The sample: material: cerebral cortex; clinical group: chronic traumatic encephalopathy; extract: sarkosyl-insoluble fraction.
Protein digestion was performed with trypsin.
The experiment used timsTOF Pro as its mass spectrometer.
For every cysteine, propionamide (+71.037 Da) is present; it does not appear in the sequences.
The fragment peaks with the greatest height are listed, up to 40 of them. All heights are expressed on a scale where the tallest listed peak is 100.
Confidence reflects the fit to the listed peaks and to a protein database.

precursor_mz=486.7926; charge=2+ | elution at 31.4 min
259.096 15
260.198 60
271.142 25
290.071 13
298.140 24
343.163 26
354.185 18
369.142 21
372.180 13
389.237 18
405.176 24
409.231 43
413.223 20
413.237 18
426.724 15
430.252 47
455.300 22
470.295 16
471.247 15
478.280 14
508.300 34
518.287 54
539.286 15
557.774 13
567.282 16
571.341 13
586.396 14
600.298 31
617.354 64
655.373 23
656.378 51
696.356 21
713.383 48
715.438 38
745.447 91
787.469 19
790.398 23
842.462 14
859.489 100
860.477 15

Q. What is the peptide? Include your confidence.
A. INKVEELK (confidence 99%)

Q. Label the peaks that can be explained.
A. 260.198 y2 +LK | 389.237 y3 +E | 518.287 y4 +E | 617.354 y5 +V | 745.447 y6 +K | 859.489 y7 +N | 430.252 y7++ | 455.300 b4 | 713.383 b6 +EE | 842.462 y7-NH3 | 696.356 b6-NH3 | 478.280 precursor-NH3++ | 372.180 EEL internal | 471.247 VEEL internal

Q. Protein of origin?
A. Acyl-CoA-binding protein (DBI, P07108), residues 75 to 82.

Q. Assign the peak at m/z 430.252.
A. At m/z 430.252: y7++, corresponding to the last 7 residues (NKVEELK), charge 2+.

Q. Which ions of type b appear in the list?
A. b4 and b6.

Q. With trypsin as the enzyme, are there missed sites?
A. 1: after K3.